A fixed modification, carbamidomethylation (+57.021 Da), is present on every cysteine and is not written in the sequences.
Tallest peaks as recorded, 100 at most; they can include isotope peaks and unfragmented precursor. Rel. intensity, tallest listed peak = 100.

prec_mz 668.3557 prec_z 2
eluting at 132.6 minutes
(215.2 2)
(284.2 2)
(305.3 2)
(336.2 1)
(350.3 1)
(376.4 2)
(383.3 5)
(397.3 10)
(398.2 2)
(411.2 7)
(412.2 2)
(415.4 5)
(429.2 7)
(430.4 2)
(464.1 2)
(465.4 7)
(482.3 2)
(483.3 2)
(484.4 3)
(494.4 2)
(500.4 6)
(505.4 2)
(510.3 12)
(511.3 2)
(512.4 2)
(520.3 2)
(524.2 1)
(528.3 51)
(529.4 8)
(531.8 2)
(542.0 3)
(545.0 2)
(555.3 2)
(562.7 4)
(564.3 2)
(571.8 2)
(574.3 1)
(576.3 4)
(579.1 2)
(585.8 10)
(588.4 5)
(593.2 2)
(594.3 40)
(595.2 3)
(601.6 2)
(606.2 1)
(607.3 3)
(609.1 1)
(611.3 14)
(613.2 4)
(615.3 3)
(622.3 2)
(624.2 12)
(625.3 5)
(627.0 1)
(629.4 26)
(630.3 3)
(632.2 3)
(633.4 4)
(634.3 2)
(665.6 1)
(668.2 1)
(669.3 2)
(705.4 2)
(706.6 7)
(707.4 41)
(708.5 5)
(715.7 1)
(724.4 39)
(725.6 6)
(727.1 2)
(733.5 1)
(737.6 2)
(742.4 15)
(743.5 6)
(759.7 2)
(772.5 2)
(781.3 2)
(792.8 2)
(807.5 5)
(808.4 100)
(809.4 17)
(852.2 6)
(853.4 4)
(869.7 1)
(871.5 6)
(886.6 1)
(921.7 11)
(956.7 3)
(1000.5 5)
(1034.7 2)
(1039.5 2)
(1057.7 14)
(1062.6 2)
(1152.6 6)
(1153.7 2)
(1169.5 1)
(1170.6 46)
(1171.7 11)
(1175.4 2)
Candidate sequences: {"DVSLLTIEEGIF": "secure, 99%"}
Modifications: none
Molecular formula: C61H98N12O21
Calculated monoisotopic mass: 1334.6969 Da
Precursor mass error: -0.1 ppm
Matched intensity: 72%
Bonds covered: 9 of 11
Neutral mass: 1334.697 Da
Cleavage: one end was not made by the enzyme
Residues whose order the peaks leave open: D1-V2, S3-L4
Peak identities: 215.2 is b2 | 284.2 is b3-H2O | 397.3 is b4-H2O | 500.4 is a5 | 510.3 is b5-H2O | 511.3 is b5-H2O 13C | 528.3 is b5 | 529.4 is b5 13C | 576.3 is y5-H2O | 594.3 is y5 | 595.2 is y5 13C | 611.3 is b6-H2O | 629.4 is b6 | 630.3 is b6 13C | 707.4 is y6 | 708.5 is y6 13C | 724.4 is b7-H2O | 725.6 is b7-H2O 13C | 742.4 is b7 | 743.5 is b7 13C | 808.4 is y7 | 809.4 is y7 13C | 871.5 is b8 | 921.7 is y8 | 1000.5 is b9 | 1039.5 is b10-H2O | 1057.7 is b10 | 1152.6 is b11-H2O | 1153.7 is b11-H2O 13C | 1170.6 is b11 | 1171.7 is b11 13C

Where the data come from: The biological material was derived from Schizosaccharomyces pombe OY26. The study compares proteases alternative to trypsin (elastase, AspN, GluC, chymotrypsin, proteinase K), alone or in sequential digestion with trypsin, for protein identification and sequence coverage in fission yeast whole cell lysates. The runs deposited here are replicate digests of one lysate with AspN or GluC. Experimental condition: strain: oy26; material: whole cell lysate; extract: in-gel digest with AspN. enzyme=Asp-N. Tandem mass spectra were obtained on LTQ Orbitrap Elite by means of CID fragmentation. MS2 resolution: low (0.5 m/z tolerance).